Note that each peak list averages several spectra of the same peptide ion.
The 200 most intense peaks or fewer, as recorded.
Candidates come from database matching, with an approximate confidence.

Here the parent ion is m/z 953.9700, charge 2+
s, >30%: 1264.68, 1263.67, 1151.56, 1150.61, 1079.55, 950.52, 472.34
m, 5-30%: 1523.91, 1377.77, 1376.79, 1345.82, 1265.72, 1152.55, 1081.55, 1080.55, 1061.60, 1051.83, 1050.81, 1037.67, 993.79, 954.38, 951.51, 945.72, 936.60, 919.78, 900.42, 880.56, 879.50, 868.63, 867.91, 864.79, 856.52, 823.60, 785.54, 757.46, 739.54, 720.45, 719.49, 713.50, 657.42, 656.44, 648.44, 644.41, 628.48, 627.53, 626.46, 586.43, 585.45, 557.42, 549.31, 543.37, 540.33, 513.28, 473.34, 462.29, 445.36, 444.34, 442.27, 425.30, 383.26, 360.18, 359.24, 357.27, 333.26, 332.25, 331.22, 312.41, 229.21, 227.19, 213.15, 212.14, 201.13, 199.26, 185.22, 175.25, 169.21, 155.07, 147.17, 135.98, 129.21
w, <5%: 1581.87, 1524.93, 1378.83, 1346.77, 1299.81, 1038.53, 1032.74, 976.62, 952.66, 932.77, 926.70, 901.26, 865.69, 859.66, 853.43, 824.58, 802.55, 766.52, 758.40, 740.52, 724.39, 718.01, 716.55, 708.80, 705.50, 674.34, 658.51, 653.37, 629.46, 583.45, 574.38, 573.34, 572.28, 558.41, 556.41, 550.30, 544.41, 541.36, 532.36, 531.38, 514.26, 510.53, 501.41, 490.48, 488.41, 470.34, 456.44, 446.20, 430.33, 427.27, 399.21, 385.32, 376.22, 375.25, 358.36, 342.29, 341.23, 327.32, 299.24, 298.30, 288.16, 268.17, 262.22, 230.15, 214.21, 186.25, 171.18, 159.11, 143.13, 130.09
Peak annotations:
y1	175.25
y3	333.26
y4	462.29
y5	549.31
y6	648.44
y7	719.49
y8	879.50
y9	950.52
y10	1079.55
y11	1150.61
y12	1263.67
y13	1376.79
y14	1523.91
y17²⁺	867.91
b4	327.32
b7	644.41
b8	757.46
y2-NH3	229.21
y4-H2O	444.34
y10-H2O	1061.60
b2-H2O	155.07
b6-H2O	513.28
b7-H2O	626.46
b8-H2O	739.54
y5 13C	550.30
y7 13C	720.45
y8 13C	880.56
y9 13C	951.51
y10 13C	1080.55
y11 13C	1151.56
y12 13C	1264.68
y13 13C	1377.77
y14 13C	1524.93
Proposed sequence: ATPGGFLIAEAC[Carbamidomethyl]AVSESAR - 0.99
Modified residues: carbamidomethylation on C12; Cleavages seen: 15 of 18; Order not shown by the fragments: A1-T2, P3-G4, S17-A18

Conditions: The biological material was derived from Zea mays. Precursors were fragmented using HCD. Low-resolution MS/MS; allow 0.5 m/z on fragment masses.